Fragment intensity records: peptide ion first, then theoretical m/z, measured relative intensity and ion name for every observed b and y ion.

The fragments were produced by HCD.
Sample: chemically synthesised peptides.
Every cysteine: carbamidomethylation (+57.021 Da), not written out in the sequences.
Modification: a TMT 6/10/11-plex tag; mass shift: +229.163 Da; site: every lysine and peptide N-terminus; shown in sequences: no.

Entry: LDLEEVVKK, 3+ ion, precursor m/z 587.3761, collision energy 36
343.254	25	b1
367.270	11	y2^2
376.276	38	y1
416.805	17	y3^2
458.281	74	b2
466.339	30	y4^2
530.860	37	y5^2
571.365	17	b3
595.381	24	y6^2
651.924	100	y7^2
692.926	27	b8^2
700.408	33	b4
709.437	72	y8^2
733.534	25	y2
829.450	47	b5
832.602	20	y3
928.519	26	b6
931.670	9	y4
1027.587	17	b7
1060.713	9	y5
1189.756	6	y6

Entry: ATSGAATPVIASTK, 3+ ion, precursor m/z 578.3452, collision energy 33
301.207	4	b1
376.276	48	y1
472.803	9	y7^2
477.323	39	y2
546.308	10	b4
564.355	97	y3
617.346	33	b5
635.393	93	y4
688.383	52	b6
748.477	43	y5
789.430	100	b7
847.545	7	y6
944.598	15	y7
985.552	39	b9

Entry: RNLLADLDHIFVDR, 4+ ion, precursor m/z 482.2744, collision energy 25
175.119	12	y1
250.661	2	b2^2
290.146	2	y2
325.187	6	y5^2
389.214	17	y3
393.716	19	y6^2
426.577	80	b9^3
456.777	31	b6^2
464.272	25	b10^3
507.772	15	y8^2
513.294	7	b11^3
536.283	99	y4
546.317	2	b12^3
570.832	100	b8^2
584.660	16	b13^3
600.804	4	y10^2
639.362	68	b9^2
649.367	25	y5
657.346	2	y11^2
713.888	2	y12^2
786.426	1	y6
1140.657	1	b8

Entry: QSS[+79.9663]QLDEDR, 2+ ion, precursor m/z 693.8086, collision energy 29
175.119	84	y1
290.146	64	y2
358.229	29	b1
419.188	100	y3
445.261	9	b2
534.215	24	y4
647.299	11	y5
775.358	43	y6
853.402	15	b5
968.429	38	b6
1029.388	7	y8
1097.471	24	b7
1212.498	28	b8